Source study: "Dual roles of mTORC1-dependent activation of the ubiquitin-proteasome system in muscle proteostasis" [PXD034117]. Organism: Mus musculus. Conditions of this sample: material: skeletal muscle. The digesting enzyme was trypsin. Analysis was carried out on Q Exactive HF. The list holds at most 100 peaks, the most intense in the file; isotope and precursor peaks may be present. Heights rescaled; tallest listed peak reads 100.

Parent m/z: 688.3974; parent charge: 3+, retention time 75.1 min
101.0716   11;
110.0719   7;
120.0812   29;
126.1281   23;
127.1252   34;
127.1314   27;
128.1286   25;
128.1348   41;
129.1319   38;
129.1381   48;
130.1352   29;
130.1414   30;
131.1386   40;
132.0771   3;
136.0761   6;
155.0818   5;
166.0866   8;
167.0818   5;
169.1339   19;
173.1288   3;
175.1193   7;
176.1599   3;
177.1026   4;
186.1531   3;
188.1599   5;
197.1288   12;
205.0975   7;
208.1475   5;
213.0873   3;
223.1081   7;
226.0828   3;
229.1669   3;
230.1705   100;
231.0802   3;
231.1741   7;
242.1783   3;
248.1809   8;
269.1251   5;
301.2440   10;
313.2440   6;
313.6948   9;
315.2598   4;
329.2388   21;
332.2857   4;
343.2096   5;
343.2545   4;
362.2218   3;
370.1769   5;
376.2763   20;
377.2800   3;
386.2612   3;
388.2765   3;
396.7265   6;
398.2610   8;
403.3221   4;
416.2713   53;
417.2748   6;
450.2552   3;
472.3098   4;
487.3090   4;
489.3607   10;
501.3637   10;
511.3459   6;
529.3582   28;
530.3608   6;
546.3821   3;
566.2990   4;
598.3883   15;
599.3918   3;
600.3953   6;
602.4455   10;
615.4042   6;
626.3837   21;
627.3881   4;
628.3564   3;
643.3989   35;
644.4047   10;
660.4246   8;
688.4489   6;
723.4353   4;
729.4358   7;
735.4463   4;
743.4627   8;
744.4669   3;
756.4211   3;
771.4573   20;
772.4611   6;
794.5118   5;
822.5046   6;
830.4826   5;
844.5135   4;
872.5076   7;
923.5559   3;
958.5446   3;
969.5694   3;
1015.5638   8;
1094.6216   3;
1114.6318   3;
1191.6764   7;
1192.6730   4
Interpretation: [TMT6plex]-VSINQTPGNK[TMT6plex]PVFGF
Reliability: secure
Runners-up: none
Monoisotopic mass: 2062.1617 Da
Protein match: LIM domain only 7 (Lmo7, A0AAQ4VMW3)
Position in protein: 1037-1051
Taxon: Mus musculus
Precursor neutral mass: 2062.170 Da
Residues whose order the peaks leave open: G8-N9, P11-V12
Explained peaks:
intact tag	230.1705
b2	416.2713
reporter ion	129.1381
reporter ion	128.1348
reporter ion	131.1386
reporter ion	129.1319
b4	643.3989
reporter ion	127.1252
reporter ion	130.1414
imm F	120.0812
reporter ion	130.1352
b3	529.3582
reporter ion	127.1314
reporter ion	128.1286
reporter ion	126.1281
b1	329.2388
internal-PGNK[TMT6plex]	626.3837
b5	771.4573
imm Q	101.0716
a3	501.3637
b4 iso1	644.4047
a1	301.2440
y1	166.0866
b2-H2O	398.2610
a5	743.4627
y2-H2O	205.0975
intact tag iso1	231.1741
b6	872.5076
y9	1191.6764
y2	223.1081
b2 iso1	417.2748
b5 iso1	772.4611
b3-H2O	511.3459
b3 iso1	530.3608
internal-PGNK[TMT6plex]PV	822.5046
a4	615.4042
y3	370.1769
internal-PGN	269.1251
internal-PGNK[TMT6plex] iso1	627.3881
y5	566.2990
a6	844.5135
y9 iso1	1192.6730
internal-PGNK[TMT6plex]P	723.4353
a5 iso1	744.4669
y6	923.5559
a2	388.2765
y8	1094.6216